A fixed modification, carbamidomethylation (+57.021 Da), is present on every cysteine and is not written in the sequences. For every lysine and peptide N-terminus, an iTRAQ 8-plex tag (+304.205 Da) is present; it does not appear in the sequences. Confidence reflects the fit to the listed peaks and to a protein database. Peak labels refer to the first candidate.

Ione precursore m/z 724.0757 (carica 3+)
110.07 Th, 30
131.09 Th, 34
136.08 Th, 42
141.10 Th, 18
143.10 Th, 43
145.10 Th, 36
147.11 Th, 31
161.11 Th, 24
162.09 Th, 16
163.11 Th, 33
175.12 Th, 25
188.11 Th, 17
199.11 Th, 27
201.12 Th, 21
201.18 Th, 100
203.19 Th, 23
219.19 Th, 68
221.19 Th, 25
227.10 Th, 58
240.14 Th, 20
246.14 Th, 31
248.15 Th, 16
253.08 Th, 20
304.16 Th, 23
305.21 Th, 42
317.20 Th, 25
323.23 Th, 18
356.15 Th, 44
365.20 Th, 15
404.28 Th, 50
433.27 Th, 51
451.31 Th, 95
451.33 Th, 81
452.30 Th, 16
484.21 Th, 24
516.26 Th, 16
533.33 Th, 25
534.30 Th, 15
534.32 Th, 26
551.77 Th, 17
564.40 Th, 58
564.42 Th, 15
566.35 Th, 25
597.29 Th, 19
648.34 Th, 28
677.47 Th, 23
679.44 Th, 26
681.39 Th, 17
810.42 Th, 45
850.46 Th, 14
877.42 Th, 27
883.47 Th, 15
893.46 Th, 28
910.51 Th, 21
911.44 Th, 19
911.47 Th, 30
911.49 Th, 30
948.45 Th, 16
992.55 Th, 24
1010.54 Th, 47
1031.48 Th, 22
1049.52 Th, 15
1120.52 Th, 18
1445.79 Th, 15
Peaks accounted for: cleaved tag = 305.21; PEE internal = 356.15; b1 = 433.27; y1 = 451.31; b2 = 534.32; y2 = 564.40; PEEQL internal = 597.29; b3 = 681.39; b4 = 810.42; b5-H2O = 893.46; b5 = 911.47; b6-H2O = 992.55; b6 = 1010.54
Ranking:
1. QTFETVPEEQLLK (confident)
Mods: only the fixed ones
Theoretical neutral mass: 2169.2143 Da
Error: -4.1 ppm
Explained intensity: 27%
Backbone bonds with an ion: 8 of 12
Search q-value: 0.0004
Protein: GRAM domain-containing protein (Ahy_A08g038490, A0A445BTK8)
Protein's organism: Arachis hypogaea
Neutral mass: 2169.205 Da
Stretches of unproven order: P7-L11

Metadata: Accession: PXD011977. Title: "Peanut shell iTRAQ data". Sample from Arachis hypogaea. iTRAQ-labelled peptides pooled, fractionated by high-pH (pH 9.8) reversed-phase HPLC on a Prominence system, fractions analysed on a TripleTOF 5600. Sample details: run type: fraction series; material: shell; extract: high-pH reversed-phase peptide fraction; itraq channels: mixed treatment conditions. enzyme=trypsin. The experiment used TripleTOF 5600 as its mass spectrometer.